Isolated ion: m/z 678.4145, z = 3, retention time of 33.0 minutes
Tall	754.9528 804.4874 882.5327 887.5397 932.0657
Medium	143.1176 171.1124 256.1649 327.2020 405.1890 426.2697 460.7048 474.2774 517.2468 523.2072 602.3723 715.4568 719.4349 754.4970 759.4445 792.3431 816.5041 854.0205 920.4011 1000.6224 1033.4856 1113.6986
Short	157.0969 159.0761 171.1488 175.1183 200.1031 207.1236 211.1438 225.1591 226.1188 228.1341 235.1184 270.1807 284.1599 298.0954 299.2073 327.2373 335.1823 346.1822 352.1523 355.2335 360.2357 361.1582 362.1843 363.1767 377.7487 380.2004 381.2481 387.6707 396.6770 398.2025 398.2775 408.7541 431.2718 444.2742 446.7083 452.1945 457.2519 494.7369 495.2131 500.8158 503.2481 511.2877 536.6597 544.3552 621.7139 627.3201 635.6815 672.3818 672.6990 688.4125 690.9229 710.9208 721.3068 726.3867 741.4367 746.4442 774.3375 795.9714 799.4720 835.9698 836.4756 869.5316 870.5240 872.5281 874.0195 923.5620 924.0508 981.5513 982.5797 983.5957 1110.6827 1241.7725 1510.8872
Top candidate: AVVGVVAGGGRIDKPILKAGR
Match probability: 0.99
PTMs: none
Matched intensity: 52%
Organism: Homo sapiens
Assignments:
ion	m/z
y1	175.1183
y4	431.2718
y5	544.3552
y7	754.4970
y7++	377.7487
y13++	690.9229
y14++	719.4349
y15++	754.9528
y16++	804.4874
y17++	854.0205
y18++	882.5327
y19++	932.0657
y19+++	621.7139
b2	171.1124
b3	270.1807
b4	327.2020
b5	426.2697
y14-NH3++	710.9208
y15-NH3++	746.4442
y16-NH3++	795.9714
y18-NH3++	874.0195
a2	143.1176
a4	299.2073
a5	398.2775
VG internal	157.0969
PI internal	211.1438
VAG internal	228.1341
VVG internal	256.1649
VVGV internal	355.2335
Further peaks fit a co-eluting peptide: AGPHC[+57.0215]PTAQLIATLKNGRK [z=3] - b3 226.1188, y3 360.2357, b4 363.1767, y4 474.2774, b5 523.2072, y5 602.3723, y6 715.4568, b7 721.3068, b8 792.3431, y7 816.5041, y8 887.5397, b9 920.4011, y9 1000.6224, b10 1033.4856, y11 1241.7725

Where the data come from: The analysed material came from Homo sapiens. Sample details: clinical group: rheumatoid arthritis; material: CD14+ monocytes; method: LC-MS/MS Q Exactive. The protease used was trypsin. Fragmented by HCD.